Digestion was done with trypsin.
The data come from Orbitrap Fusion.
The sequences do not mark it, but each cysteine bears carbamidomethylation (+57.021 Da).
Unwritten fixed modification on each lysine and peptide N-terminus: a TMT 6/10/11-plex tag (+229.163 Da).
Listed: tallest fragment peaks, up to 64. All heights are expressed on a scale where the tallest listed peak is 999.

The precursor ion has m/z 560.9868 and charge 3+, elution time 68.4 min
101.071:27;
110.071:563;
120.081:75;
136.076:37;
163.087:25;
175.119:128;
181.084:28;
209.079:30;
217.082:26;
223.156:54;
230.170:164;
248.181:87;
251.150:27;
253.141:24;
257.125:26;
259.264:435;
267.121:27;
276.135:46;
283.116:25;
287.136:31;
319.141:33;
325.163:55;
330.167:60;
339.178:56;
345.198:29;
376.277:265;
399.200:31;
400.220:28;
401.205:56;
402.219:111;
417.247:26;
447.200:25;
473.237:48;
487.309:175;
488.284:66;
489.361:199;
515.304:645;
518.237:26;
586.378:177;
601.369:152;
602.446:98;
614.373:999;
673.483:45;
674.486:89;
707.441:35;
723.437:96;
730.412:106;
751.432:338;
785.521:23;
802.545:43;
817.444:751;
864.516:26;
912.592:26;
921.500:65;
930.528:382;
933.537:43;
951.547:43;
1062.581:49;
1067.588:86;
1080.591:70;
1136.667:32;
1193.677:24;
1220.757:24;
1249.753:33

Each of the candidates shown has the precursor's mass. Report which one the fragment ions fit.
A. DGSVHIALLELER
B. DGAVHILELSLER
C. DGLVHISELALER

C - DGLVHISELALER. Matched b and y ions per candidate: 4 for A, 4 for B and 17 for C.

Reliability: 0.99
Fragment annotation: 110.071: immonium H | 175.119: y1 | 217.082: internal-SE | 223.156: internal-HI-CO | 230.170: whole tag | 251.150: internal-HI | 287.136: y2-NH3 | 330.167: internal-ISE | 345.198: b1 | 400.220: y3-NH3 | 401.205: internal-SELA | 402.219: b2 | 417.247: y3 | 487.309: a3 | 488.284: y4 | 515.304: b3 | 586.378: a4 | 601.369: y5 | 614.373: b4 | 723.437: a5 | 730.412: y6 | 751.432: b5 | 817.444: y7 | 864.516: b6 | 930.528: y8 | 933.537: b7-H2O | 951.547: b7 | 1062.581: b8-H2O | 1067.588: y9 | 1080.591: b8 | 1193.677: b9